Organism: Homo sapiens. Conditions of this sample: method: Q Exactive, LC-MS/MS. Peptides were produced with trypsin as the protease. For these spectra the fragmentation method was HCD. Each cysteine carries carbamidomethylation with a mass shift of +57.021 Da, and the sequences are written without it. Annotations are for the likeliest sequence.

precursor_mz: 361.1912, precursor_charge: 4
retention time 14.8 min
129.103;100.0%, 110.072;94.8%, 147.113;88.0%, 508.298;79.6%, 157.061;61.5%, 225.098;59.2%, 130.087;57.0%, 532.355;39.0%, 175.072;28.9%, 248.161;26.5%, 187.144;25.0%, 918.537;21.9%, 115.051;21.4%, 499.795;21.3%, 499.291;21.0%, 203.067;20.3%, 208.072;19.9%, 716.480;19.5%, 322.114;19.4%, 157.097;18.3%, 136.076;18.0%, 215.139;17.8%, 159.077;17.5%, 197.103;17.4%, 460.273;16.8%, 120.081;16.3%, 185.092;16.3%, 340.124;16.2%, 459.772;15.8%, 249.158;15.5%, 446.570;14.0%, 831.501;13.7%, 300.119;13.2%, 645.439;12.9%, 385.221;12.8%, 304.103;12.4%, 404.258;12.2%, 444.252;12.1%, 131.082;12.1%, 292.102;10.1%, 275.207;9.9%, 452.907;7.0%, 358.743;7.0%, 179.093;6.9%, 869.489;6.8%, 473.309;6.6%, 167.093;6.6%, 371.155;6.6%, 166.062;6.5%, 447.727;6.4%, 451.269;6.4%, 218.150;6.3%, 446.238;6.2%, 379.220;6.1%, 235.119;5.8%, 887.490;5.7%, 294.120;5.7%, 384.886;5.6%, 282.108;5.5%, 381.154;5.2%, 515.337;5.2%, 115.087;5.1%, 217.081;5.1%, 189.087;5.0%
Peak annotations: 147.113 is y1 +K | 275.207 is y2 +K | 532.355 is y4 +TR | 645.439 is y5 +L | 716.480 is y6 +A | 358.743 is y6²⁺ | 831.501 is y7 +D | 918.537 is y8 +S | 459.772 is y8²⁺ | 508.298 is y9²⁺ +P | 384.886 is y10³⁺ +H | 203.067 is b2 +SD | 129.103 is y1-H2O | 130.087 is y1-NH3 | 515.337 is y4-NH3 | 499.291 is y9-H2O²⁺ | 175.072 is a2 | 157.097 is int(PS-CO) | 185.092 is int(PS) | 187.144 is int(LT-CO) | 197.103 is int(SH-CO) | 215.139 is int(LT) | 225.098 is int(SH) | 235.119 is int(HP) | 282.108 is int(PSD-H2O) | 300.119 is int(PSD) | 322.114 is int(DSH-H2O) | 340.124 is int(DSH) | 371.155 is int(PSDA) | 110.072 is immonium H | 460.273 is y8²⁺ isotope | 499.795 is y9-H2O²⁺ isotope
Interpretation: SDSHPSDALTRKK
Probability: 0.99
Next best: none
Molecular formula: C59H100N20O22